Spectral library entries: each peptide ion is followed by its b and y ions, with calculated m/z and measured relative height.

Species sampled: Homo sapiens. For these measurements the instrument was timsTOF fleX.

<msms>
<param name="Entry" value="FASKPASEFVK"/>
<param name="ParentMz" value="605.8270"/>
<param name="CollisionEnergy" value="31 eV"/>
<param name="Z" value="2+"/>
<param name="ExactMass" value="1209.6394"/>
<Mz>434.240 522.292 602.330 609.324 680.361 689.362 777.414 818.404 905.509 965.473 992.541 1063.578 1064.541</Mz>
<relInt>304 587 536 558 319 391 1000 348 333 616 362 355 261</relInt>
<assignment>"b4" "y4" "b6" "y5" "y6" "b7" "y7" "b8" "y8" "b9" "y9" "y10" "b10"</assignment>
</msms>

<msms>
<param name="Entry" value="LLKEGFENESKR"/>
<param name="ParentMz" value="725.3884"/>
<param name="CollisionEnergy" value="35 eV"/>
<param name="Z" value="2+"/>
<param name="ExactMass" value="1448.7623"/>
<Mz>484.313 541.334 633.331 762.374 817.445 909.442 966.464 1060.531 1095.506</Mz>
<relInt>1000 517 736 540 414 149 598 575 770</relInt>
<assignment>"b4" "b5" "y5" "y6" "b7" "y7" "y8" "b9" "y9"</assignment>
</msms>

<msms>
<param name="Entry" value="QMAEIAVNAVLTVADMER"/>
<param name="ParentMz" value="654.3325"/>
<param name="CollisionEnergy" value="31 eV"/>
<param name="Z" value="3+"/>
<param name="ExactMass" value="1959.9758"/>
<Mz>435.202 460.186 467.737 517.271 550.229 573.270 621.266 644.307 720.334 743.376 821.382 857.419 928.456 934.466 1027.524 1033.535 1104.572</Mz>
<relInt>348 467 451 543 440 424 636 60 332 440 1000 462 571 592 76 277 272</relInt>
<assignment>"y3" "b4" "y8^2" "y9^2" "y4" "b5" "y5" "b6" "y6" "b7" "y7" "b8" "b9" "y8" "b10" "y9" "y10"</assignment>
</msms>